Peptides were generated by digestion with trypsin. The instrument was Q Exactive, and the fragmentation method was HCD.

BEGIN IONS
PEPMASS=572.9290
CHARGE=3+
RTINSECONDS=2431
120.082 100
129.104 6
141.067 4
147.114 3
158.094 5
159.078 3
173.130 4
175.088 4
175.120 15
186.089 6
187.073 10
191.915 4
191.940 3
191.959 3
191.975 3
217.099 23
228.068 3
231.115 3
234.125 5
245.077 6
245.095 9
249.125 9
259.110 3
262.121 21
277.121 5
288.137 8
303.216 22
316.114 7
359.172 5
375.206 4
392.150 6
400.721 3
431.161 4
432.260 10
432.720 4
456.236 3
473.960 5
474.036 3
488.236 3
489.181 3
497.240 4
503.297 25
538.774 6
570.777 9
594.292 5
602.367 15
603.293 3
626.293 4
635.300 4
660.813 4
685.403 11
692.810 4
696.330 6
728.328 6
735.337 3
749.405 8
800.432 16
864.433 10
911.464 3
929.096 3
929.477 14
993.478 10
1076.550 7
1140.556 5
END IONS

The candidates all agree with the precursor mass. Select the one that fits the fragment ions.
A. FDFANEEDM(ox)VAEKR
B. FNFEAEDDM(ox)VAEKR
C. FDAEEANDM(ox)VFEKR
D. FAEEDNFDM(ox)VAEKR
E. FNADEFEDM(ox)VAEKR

Which one? E, FNADEFEDM(ox)VAEKR.

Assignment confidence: 99%
Ions assigned:
* 120.082 = immonium F
* 503.297 = y_4
* 303.216 = y_2
* 262.121 = b_2
* 800.432 = y_7-64
* 602.367 = y_5
* 175.120 = y_1
* 929.477 = y_8-64
* 685.403 = y_6-64
* 187.073 = internal AD
* 432.260 = y_3
* 993.478 = y_8
* 864.433 = y_7
* 245.095 = b_2-17
* 249.125 = internal EF-28
* 570.777 = y_9^2+
* 749.405 = y_6
* 316.114 = internal ADE
* 1076.550 = y_9-64
* 392.150 = internal DEF
* 186.089 = internal NA
* 245.077 = internal DE
* 538.774 = y_9-64^2+
* 728.328 = y_12^2+
* 696.330 = y_12-64^2+
* 277.121 = internal EF
* 234.125 = a_2
* 1140.556 = y_9
* 158.094 = y_1-17
* 626.293 = y_10-18^2+
* 432.720 = y_7^2+
* 375.206 = y_6^2+
* 497.240 = y_8^2+
* 660.813 = y_11-64^2+
* 431.161 = b_4-17
* 635.300 = y_10^2+
* 692.810 = y_11^2+
* 400.721 = y_7-64^2+
* 488.236 = y_8-18^2+
* 259.110 = internal EF-18
* 159.078 = internal AD-28